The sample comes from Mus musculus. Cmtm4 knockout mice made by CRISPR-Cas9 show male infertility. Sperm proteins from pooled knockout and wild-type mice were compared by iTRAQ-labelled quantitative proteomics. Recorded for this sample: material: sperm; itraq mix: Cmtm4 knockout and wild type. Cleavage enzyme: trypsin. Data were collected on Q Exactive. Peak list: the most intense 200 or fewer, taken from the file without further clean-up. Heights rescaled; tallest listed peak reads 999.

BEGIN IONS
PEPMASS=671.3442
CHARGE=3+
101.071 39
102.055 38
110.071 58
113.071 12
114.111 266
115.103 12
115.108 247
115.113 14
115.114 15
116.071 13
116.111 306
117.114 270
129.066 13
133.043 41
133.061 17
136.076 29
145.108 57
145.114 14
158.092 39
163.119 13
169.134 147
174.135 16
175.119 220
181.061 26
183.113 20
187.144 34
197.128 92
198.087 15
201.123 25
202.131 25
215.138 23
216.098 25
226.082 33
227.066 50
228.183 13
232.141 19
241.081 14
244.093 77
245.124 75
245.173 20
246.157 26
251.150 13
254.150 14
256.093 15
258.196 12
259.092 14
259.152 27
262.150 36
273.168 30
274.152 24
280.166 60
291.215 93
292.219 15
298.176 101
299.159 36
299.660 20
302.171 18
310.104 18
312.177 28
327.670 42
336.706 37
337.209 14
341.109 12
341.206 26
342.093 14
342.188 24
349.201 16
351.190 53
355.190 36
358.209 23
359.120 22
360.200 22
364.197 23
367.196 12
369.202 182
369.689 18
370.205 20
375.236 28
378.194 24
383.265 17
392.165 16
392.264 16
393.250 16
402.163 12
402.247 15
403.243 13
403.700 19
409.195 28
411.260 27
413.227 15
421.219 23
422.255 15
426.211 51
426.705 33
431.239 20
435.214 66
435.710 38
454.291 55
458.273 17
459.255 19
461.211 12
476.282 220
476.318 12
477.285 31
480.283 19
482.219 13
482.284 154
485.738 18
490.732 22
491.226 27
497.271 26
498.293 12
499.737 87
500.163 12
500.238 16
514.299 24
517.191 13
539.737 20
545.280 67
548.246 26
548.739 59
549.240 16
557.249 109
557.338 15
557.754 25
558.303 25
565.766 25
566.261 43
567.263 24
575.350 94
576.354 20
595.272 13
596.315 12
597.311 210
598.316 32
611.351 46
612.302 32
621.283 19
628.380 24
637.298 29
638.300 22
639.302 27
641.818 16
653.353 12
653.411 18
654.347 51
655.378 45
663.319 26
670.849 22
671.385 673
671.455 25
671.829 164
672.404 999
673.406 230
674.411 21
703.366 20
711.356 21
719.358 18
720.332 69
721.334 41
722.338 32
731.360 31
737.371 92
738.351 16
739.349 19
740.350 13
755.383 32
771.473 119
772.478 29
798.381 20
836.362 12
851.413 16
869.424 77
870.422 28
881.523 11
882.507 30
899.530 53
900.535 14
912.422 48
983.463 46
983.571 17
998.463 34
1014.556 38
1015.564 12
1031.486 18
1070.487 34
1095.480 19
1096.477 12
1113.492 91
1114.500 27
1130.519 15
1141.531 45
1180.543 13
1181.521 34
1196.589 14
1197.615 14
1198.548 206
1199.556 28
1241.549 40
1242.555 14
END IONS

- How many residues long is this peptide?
  The peptide has 17 residues.

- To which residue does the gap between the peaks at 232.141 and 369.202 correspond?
  Measured gap 137.061 versus residue mass 137.059: a match to histidine (H).

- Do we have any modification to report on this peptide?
  Yes, as follows: an iTRAQ 4-plex tag on the N-terminus.

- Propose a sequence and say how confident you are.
  [iTRAQ4plex]-SHIDGTNEDQVPVTLSR (confidence 99%)

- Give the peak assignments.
  116.111: reporter; 117.114: reporter; 114.111: reporter; 115.108: reporter; 175.119: y1; 476.282: y4; 597.311: b4; 369.202: b2; 482.284: b3; 169.134: int. VP-CO; 771.473: y7; 557.249: b9++; 298.176: int. PVT; 575.350: y5; 737.371: b6-H2O; 197.128: int. VP; 1113.492: b9; 499.737: b8++; 244.093: int. NE; 869.424: b7; 245.124: y2-NH3; 435.214: b7++; 280.166: int. PVT-H2O; 548.739: b9-NH3++; 110.071: Imm-H; 145.108: intact tag; 454.291: a3; 899.530: y8; 351.190: b2-H2O; 426.211: b7-H2O++; 655.378: y6-NH3; 327.670: b5++; 1241.549: b10; 101.071: Imm-Q; 158.092: y1-NH3; 102.055: Imm-E; 1014.556: y9; 336.706: y6++; 262.150: y2; 299.159: b4++; 187.144: int. TL-CO; 998.463: b8; 226.082: int. NE-H2O; 426.705: b7-NH3++; 755.383: b6; 598.316: b4 isotope; 477.285: y4 isotope; 882.507: y8-NH3; 772.478: y7 isotope; 870.422: b7 isotope; 375.236: y3; 491.226: b8-NH3++; 1114.500: b9 isotope; 411.260: int. PVTL; 341.206: a2; 548.246: b9-H2O++; 216.098: int. TN; 201.123: int. VT; 557.754: b9++ isotope; 378.194: b6++; 215.138: int. TL; 358.209: y3-NH3; 490.732: b8-H2O++; 359.120: int. NED; 183.113: int. VT-H2O; 299.660: b4++ isotope; 370.205: b2 isotope; 576.354: y5 isotope; 621.283: b10++; 459.255: y4-NH3; 1095.480: b9-H2O; 232.141: b1; 302.171: int. TLS; 458.273: y4-H2O; 549.240: b9-NH3++ isotope; 851.413: b7-H2O; 500.238: b8++ isotope; 115.114: reporter; 198.087: int. TN-H2O; 557.338: y5-H2O; 337.209: y6++ isotope; 115.113: reporter; 900.535: y8 isotope; 1242.555: b10 isotope; 251.150: int. HI; 115.103: reporter; 402.163: int. GTNE; 341.109: int. NED-H2O; 1015.564: y9 isotope; 498.293: int. PVTLS; 1096.477: b9-H2O isotope; 881.523: y8-H2O

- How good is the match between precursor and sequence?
  Theoretical m/z = 671.3437, thus error = +0.8 ppm.

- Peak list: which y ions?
  y1, y2, y3, y4, y5, y6, y7, y8 and y9.

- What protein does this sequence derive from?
  Spermatogenesis associated 31 subfamily D, member 1D (Spata31d1d, E9Q5W2), residues 715 to 731.